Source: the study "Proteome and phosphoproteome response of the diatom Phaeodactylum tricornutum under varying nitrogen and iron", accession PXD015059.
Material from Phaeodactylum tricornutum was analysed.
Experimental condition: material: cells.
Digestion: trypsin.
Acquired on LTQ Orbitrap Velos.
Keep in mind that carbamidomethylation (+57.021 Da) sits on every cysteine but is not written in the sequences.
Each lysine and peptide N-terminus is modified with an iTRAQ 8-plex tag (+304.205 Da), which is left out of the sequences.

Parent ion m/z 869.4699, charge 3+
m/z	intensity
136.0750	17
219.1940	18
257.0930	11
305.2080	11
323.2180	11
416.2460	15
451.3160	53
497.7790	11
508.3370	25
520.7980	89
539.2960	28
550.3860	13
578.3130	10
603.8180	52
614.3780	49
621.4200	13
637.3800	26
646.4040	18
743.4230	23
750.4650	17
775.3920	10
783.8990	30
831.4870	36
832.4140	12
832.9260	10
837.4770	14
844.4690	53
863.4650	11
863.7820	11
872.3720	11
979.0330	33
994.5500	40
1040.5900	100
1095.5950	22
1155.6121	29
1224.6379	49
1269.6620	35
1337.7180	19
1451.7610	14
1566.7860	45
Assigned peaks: 451.3160 (y1 +K), 614.3780 (y2 +Y), 743.4230 (y3 +Q[+0.9840]), 844.4690 (y4 +T), 1040.5900 (y6 +PV), 520.7980 (y6++), 1155.6121 (y7 +D), 578.3130 (y7++), 1269.6620 (y8 +N), 646.4040 (b3 +ELV), 831.4870 (b5 +NA), 994.5500 (b6 +Y), 1095.5950 (b7 +T), 1224.6379 (b8 +E), 1337.7180 (b9 +L), 1451.7610 (b10 +N), 1566.7860 (b11 +D), 863.4650 (parent-H2O+++), 863.7820 (parent-NH3+++), 136.0750 (Imm-Y)
Best match: ELVNAYTELNDPVTQ[+0.9840]YK [very strong]
Modifications: deamidation on Q15; Theoretical neutral mass: 2605.3737 Da; Precursor error: +5.4 ppm; Cleavages seen: 12 of 16; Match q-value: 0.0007; Organism: Phaeodactylum tricornutum; Observed mass: 2605.388 Da; Order not shown by the fragments: E1-V3, N4-A5, P12-V13